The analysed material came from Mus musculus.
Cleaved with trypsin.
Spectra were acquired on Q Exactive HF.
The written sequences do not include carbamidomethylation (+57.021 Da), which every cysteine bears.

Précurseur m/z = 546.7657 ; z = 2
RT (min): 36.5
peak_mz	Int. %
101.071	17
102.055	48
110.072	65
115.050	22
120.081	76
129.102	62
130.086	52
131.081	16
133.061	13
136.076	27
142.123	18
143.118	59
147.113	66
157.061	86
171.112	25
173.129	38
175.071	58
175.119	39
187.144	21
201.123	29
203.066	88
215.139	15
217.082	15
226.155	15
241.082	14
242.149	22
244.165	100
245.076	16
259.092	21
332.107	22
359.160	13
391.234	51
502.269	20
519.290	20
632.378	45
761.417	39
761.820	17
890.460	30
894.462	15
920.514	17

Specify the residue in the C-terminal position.
Residue: lysine (K).

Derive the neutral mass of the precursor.
1091.517 Da, i.e. (m/z − 1.00728) × 2.

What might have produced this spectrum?
1. SDEELQFPK [0.99]

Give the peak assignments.
y1 +K (147.11), y2 +P (244.17), y3 +F (391.23), y4 +Q (519.29), y5 +L (632.38), y6 +E (761.42), y7 +E (890.46), b2 +SD (203.07), b3 +E (332.11), y1-18 (129.10), y1-17 (130.09), y2-18 (226.16), y4-17 (502.27), a2 (175.07), int DE-28 (217.08), int EE-18 (241.08), int LQ (242.15), int DE (245.08), int EE (259.09), imm(Q) (101.07), imm(E) (102.06), imm(F) (120.08)

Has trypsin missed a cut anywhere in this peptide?
The peptide contains none.

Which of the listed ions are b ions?
b2 and b3.